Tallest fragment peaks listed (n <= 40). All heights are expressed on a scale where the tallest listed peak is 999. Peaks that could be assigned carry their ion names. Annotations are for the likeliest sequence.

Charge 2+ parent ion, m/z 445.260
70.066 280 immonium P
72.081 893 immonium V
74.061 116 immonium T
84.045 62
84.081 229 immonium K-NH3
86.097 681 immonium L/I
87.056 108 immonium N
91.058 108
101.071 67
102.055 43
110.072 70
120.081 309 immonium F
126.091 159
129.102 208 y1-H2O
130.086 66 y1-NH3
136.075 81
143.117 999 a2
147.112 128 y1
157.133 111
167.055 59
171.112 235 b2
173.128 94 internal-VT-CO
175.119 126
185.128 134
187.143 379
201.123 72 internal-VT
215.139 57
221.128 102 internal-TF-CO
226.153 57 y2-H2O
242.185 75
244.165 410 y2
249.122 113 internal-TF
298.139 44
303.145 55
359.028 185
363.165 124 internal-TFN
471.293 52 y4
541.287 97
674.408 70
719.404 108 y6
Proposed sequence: AVTFNLPK
Reliability: 98%
Other candidates: -
Molecular formula: C42H68N10O11; Explained intensity: 73%; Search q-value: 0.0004; Observed mass: 888.505 Da; Residues the ladder does not order: A1-V2, T3-F4, N5-L6

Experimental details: The sample was prepared from Phaeocystis antarctica. Tryptic digests of culture proteins; trap and C18 reverse-phase nano-LC (140 min gradient) on a Q Exactive Orbitrap, data-dependent top-10 MS2, label-free. Proteins were subjected to digestion with trypsin. The data come from Q Exactive.